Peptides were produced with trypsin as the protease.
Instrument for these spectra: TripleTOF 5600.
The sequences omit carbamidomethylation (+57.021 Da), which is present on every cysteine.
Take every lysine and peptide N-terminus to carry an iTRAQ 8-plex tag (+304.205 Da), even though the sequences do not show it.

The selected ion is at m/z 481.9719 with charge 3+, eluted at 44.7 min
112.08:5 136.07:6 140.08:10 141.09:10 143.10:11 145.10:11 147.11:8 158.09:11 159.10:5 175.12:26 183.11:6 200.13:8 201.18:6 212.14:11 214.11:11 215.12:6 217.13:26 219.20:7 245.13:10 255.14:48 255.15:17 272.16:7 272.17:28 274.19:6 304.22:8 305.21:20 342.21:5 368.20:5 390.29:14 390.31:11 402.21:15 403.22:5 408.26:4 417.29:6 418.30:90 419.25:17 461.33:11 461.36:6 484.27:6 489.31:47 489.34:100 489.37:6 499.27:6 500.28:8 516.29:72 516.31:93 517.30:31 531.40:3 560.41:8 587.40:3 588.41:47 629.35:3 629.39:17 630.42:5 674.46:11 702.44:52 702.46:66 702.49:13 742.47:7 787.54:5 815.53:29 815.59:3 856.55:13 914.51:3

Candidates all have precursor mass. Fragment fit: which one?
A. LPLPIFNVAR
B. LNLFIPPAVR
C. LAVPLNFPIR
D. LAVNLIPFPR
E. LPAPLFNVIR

Candidate D, LAVNLIPFPR.

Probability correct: 99%
Ions assigned:
158.09	y1-17
175.12	y1
255.14	y2-17
272.17	y2
305.21	intact tag
402.21	y3-17
418.30	b1
419.25	y3
489.34	b2
499.27	y4-17
516.29	y4
560.41	a3
588.41	b3
629.39	y5
702.44	b4
742.47	y6
787.54	a5
815.53	b5